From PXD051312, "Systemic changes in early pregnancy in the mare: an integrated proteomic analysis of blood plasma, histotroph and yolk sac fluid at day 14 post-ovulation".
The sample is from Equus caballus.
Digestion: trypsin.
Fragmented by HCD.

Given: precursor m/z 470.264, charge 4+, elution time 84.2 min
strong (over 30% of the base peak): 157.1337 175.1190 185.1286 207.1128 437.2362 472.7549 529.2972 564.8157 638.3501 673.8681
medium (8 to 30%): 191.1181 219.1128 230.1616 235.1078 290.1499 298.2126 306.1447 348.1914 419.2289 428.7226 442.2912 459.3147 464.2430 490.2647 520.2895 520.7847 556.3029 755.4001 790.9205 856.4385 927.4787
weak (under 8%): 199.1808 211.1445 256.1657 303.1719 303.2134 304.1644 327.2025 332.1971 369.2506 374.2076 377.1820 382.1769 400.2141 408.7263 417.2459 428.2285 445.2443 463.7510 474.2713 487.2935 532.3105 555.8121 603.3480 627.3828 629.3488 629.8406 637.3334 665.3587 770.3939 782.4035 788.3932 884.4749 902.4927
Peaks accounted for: 175.1190 (y1); 459.3147 (y3); 230.1616 (y3(2+)); 408.7263 (y6(2+)); 437.2362 (y7(2+)); 472.7549 (y8(2+)); 529.2972 (y9(2+)); 564.8157 (y10(2+)); 638.3501 (y11(2+)); 673.8681 (y12(2+)); 755.4001 (y13(2+)); 790.9205 (y14(2+)); 185.1286 (b2); 298.2126 (b3); 369.2506 (b4); 532.3105 (b5); 603.3480 (b6); 442.2912 (y3-NH3); 400.2141 (y6-NH3(2+)); 856.4385 (y7-NH3); 428.2285 (y7-H2O(2+)); 428.7226 (y7-NH3(2+)); 927.4787 (y8-NH3); 463.7510 (y8-H2O(2+)); 464.2430 (y8-NH3(2+)); 520.2895 (y9-H2O(2+)); 520.7847 (y9-NH3(2+)); 555.8121 (y10-H2O(2+)); 556.3029 (y10-NH3(2+)); 629.3488 (y11-H2O(2+)); 629.8406 (y11-NH3(2+)); 665.3587 (y12-NH3(2+)); 782.4035 (y14-NH3(2+)); 157.1337 (a2); 191.1181 (internal-AF-CO); 207.1128 (internal-AY-CO); 219.1128 (internal-AF); 235.1078 (internal-AY); 256.1657 (internal-ALA); 290.1499 (internal-AFA); 306.1447 (internal-AYA); 332.1971 (internal-FAL); 348.1914 (internal-LAY); 382.1769 (internal-YAF); 419.2289 (internal-LAYA)
Peptide: ALLAYAFALAGNQDKRR (99%)
Modifications: none
Matched intensity: 89%
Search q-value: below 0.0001
Species: Equus caballus